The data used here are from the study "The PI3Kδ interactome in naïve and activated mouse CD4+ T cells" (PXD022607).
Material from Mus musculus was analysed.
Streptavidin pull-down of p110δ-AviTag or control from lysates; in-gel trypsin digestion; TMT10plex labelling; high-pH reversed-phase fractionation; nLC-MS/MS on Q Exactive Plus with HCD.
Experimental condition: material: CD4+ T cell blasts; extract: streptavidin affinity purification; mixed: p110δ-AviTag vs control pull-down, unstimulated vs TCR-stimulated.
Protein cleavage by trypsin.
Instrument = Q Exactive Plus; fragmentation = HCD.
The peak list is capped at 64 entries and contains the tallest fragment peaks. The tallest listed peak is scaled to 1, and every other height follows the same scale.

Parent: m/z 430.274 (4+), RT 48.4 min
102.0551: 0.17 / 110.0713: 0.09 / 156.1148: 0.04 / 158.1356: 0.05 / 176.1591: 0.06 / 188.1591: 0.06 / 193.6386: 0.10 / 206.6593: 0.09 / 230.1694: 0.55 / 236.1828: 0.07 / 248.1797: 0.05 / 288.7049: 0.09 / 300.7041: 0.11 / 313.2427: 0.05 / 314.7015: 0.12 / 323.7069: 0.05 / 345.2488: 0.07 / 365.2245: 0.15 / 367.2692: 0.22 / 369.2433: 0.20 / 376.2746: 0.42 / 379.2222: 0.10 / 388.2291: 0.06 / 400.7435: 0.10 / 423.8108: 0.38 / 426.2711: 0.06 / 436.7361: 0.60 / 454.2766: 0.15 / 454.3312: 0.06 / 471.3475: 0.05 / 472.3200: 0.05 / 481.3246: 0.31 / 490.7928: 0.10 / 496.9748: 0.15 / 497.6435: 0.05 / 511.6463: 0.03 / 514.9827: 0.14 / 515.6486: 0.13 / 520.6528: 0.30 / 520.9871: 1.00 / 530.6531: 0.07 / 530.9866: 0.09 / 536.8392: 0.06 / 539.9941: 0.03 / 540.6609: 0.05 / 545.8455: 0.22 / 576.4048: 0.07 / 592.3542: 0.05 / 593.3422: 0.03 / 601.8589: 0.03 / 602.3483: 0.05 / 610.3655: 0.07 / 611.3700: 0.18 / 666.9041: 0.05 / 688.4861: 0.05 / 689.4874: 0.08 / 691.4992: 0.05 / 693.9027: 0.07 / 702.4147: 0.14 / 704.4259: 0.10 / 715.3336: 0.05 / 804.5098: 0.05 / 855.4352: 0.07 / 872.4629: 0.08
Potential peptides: {"[TMT6plex]-RLEEDLK[TMT6plex]K[TMT6plex]": "99%"}
Theoretical neutral mass: 1717.0707 Da; Protein match: Phosphatidylinositol 3-kinase regulatory subunit alpha (Pik3r1, P26450); Residues: 544-551; Stretches of unproven order: none
Peak annotations:
102.0551: 0.17 <Imm-E> / 110.0713: 0.09 <?> / 156.1148: 0.04 <?> / 158.1356: 0.05 <?> / 176.1591: 0.06 <?> / 188.1591: 0.06 <?> / 193.6386: 0.10 <b1++> / 206.6593: 0.09 <?> / 230.1694: 0.55 <tag ion> / 236.1828: 0.07 <?> / 248.1797: 0.05 <?> / 288.7049: 0.09 <?> / 300.7041: 0.11 <?> / 313.2427: 0.05 <?> / 314.7015: 0.12 <b3++> / 323.7069: 0.05 <?> / 345.2488: 0.07 <?> / 365.2245: 0.15 <?> / 367.2692: 0.22 <y2++> / 369.2433: 0.20 <?> / 376.2746: 0.42 <y1> / 379.2222: 0.10 <b4++> / 388.2291: 0.06 <?> / 400.7435: 0.10 <?> / 423.8108: 0.38 <y3++> / 426.2711: 0.06 <?> / 436.7361: 0.60 <b5++> / 454.2766: 0.15 <?> / 454.3312: 0.06 <?> / 471.3475: 0.05 <?> / 472.3200: 0.05 <y4-H2O++> / 481.3246: 0.31 <y4++> / 490.7928: 0.10 <?> / 496.9748: 0.15 <?> / 497.6435: 0.05 <?> / 511.6463: 0.03 <?> / 514.9827: 0.14 <?> / 515.6486: 0.13 <?> / 520.6528: 0.30 <?> / 520.9871: 1.00 <?> / 530.6531: 0.07 <?> / 530.9866: 0.09 <?> / 536.8392: 0.06 <y5-H2O++> / 539.9941: 0.03 <?> / 540.6609: 0.05 <?> / 545.8455: 0.22 <y5++> / 576.4048: 0.07 <?> / 592.3542: 0.05 <?> / 593.3422: 0.03 <?> / 601.8589: 0.03 <y6-NH3++> / 602.3483: 0.05 <?> / 610.3655: 0.07 <y6++> / 611.3700: 0.18 <b3-NH3> / 666.9041: 0.05 <y7++> / 688.4861: 0.05 <?> / 689.4874: 0.08 <?> / 691.4992: 0.05 <?> / 693.9027: 0.07 <?> / 702.4147: 0.14 <?> / 704.4259: 0.10 <?> / 715.3336: 0.05 <?> / 804.5098: 0.05 <?> / 855.4352: 0.07 <b5-NH3> / 872.4629: 0.08 <b5>